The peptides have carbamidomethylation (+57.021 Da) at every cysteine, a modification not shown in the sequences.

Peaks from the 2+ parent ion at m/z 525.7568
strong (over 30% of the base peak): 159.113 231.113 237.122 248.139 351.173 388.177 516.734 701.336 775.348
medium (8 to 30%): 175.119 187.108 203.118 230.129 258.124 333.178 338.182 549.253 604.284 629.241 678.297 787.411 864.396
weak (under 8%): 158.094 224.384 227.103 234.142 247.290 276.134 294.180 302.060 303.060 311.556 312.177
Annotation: y1 +R (175.12), y2 +H (312.18), y4 +YE (604.28), y5 +P (701.34), y5++ (351.17), y6 +Y (864.40), b2 +SV (187.11), y1-NH3 (158.09), a2 (159.11)
Proposed sequence: SVYPYEHR (0.90)
Mods: none
Share of listed intensity explained: 33%
Cleavages seen: 5 of 7
Observed mass: 1049.499 Da
Residues whose order the peaks leave open: S1-V2, Y5-E6
Likely also present: QFPESEGEK, charge 2, m/z 525.74; its peaks: b2 (276.13), y3 (333.18), y5 (549.25), y6 (678.30), y7 (775.35)

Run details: Origin (species): Aquifex aeolicus. The sample: strain: VF5; material: cells; medium: SME mineral medium with thiosulfate under H2/CO2; time: late exponential phase; extract: total protein extract (5% SDS), S-Trap digestion. Protease: trypsin. Note that the data were acquired on Q Exactive with HCD fragmentation.